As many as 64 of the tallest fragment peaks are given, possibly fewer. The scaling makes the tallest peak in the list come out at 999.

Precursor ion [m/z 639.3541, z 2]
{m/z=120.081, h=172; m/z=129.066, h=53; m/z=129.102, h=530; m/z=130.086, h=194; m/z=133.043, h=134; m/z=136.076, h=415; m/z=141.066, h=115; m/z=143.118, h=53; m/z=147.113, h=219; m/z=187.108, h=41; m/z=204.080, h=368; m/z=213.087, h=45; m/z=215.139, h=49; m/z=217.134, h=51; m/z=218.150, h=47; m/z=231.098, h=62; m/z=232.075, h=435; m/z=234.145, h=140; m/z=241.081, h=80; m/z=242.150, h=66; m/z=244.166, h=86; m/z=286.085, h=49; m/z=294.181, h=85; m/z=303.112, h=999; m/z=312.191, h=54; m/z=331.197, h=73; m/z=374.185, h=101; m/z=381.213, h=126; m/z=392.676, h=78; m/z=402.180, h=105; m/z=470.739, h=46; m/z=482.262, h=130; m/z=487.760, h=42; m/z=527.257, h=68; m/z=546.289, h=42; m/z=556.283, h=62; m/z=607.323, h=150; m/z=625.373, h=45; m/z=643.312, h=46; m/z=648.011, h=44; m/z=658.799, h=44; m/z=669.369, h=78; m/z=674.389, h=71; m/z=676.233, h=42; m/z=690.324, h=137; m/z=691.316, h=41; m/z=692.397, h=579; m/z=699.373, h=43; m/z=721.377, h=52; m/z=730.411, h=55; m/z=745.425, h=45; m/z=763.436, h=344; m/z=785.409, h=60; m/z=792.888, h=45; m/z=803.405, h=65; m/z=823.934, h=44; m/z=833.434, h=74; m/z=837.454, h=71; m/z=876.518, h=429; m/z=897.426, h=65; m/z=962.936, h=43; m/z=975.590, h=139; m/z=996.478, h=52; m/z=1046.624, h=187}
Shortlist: {"C(cam)AAVLAPLTFSK": "90%"}
Modifications: carbamidomethylation on C1 | Formula: C58H96N14O16S | Monoisotopic mass: 1276.6849 Da | Explained intensity: 68% | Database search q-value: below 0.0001
Peak annotations: 120.081 [immonium F] | 129.102 [y1-H2O] | 130.086 [y1-NH3] | 133.043 [a1] | 147.113 [y1] | 204.080 [a2] | 215.139 [int LT] | 232.075 [b2] | 234.145 [y2] | 242.150 [int AAV] | 294.181 [int PLT-H2O] | 303.112 [b3] | 312.191 [int PLT] | 374.185 [a4] | 381.213 [y3] | 402.180 [b4] | 482.262 [y4] | 546.289 [int PLTFS] | 674.389 [y6-H2O] | 692.397 [y6] | 745.425 [y7-H2O] | 763.436 [y7] | 876.518 [y8] | 975.590 [y9] | 1046.624 [y10]

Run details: Sample source (organism): Trichoplusia ni. Recorded for this sample: strain: High Five cells; material: purified recombinant human UBR4/KCMF1/CALM1 complex with copurified insect proteins; extract: HisTrap affinity and size-exclusion purification. The enzyme used for digestion was trypsin. Run on Orbitrap Exploris 480, fragmented with HCD.